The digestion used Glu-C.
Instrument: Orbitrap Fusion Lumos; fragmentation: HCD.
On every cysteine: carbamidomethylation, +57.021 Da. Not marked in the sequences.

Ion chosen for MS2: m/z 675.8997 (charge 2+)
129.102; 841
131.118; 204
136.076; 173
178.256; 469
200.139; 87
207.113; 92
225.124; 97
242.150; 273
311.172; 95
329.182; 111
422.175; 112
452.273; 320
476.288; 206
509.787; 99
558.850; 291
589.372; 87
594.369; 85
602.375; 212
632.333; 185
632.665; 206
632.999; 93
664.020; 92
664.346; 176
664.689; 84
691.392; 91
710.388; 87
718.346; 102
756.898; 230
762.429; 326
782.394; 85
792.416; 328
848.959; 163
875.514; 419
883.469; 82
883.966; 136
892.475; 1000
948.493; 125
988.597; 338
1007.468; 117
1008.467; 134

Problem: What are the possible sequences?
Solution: YAKLLAKRMKE [99%]

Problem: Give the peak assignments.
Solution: 691.39 -> y5 | 762.43 -> y6 | 875.51 -> y7 | 988.60 -> y8 | 558.85 -> y9 2+ | 594.37 -> y10 2+ | 476.29 -> b4 | 589.37 -> b5 | 602.38 -> b10 2+ | 207.11 -> a2 | 136.08 -> imm(Y)